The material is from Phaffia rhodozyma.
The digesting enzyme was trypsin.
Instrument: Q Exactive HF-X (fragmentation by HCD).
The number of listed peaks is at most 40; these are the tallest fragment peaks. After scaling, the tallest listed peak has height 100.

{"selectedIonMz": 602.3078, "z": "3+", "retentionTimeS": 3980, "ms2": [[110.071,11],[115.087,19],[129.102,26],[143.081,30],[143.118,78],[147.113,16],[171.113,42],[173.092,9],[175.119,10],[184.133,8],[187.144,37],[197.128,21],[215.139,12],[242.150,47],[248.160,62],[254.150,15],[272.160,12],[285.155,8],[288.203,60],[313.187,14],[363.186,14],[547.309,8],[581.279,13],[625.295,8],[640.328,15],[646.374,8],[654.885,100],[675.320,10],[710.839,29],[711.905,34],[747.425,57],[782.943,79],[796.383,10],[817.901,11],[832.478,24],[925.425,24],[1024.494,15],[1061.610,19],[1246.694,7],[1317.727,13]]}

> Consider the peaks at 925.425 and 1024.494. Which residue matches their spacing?
Measured gap 99.069 versus residue mass 99.068: a match to valine (V).

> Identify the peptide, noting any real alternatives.
GITIATSHVEYETDLR (confident, 99%)

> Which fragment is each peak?
143.12 (a2+), 288.20 (y2+), 171.11 (b2+), 710.84 (y12++), 925.43 (y7+), 1024.49 (y8+), 254.15 (b3-H2O+), 581.28 (y9++), 272.16 (b3+), 817.90 (y14++), 110.07 (immonium H), 175.12 (y1+), 675.32 (y11++), 796.38 (y6+)

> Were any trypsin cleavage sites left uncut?
None.